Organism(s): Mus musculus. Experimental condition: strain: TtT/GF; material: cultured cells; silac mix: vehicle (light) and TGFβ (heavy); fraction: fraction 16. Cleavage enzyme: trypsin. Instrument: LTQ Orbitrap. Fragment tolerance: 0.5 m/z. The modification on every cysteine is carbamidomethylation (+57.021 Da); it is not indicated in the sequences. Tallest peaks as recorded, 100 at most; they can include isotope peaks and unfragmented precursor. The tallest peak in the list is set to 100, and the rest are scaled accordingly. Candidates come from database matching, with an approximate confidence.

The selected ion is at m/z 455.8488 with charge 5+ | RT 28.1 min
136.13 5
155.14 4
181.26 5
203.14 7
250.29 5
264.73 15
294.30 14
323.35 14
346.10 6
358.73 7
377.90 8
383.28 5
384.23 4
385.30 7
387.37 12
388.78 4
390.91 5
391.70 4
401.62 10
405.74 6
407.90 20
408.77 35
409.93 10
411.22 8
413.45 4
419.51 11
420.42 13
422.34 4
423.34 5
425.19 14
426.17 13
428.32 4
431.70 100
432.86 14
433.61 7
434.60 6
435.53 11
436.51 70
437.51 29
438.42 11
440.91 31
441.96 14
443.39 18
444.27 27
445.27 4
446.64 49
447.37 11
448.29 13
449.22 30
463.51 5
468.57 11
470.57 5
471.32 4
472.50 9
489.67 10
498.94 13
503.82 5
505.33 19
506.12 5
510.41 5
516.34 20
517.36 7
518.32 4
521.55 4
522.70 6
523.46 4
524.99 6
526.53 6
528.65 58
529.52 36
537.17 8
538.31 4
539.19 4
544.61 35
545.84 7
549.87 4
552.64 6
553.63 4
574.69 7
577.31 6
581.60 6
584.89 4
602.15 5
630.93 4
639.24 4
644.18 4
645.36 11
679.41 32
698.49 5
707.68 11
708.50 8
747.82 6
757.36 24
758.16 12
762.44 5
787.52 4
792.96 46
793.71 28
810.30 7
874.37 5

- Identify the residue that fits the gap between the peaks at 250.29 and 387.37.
  The distance between the peaks is 137.08, which fits the residue mass of histidine (H), 137.06.

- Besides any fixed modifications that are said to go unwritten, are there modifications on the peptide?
  Modified: yes (a heavy SILAC label on R2, a heavy SILAC label on R8 and a heavy SILAC label on R18).

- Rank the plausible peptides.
  SR[Label:13C(6)]HEEHER[Label:13C(6)]PPFVAYPHLR[Label:13C(6)]
Reliability: probable, 90%
Not ruled out: -

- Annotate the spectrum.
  {"136.13": "Y immonium", "181.26": "y1", "250.29": "b2", "294.30": "y2", "323.35": "b5^2", "387.37": "b3", "431.70": "y7^2 or y3", "472.50": "b11^3", "498.94": "y12^3", "516.34": "b4", "517.36": "b4 iso1", "528.65": "y4", "544.61": "y13^3", "645.36": "b5", "792.96": "b13^2"}

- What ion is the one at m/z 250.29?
  The peak at m/z 250.29 is the ion b2, which here means the first 2 residues (SR), charge 1+.

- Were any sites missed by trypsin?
  None were missed.

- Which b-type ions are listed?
  b2, b3, b4, b5, b11 and b13.

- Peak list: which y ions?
  y1, y2, y4, y12 and y13.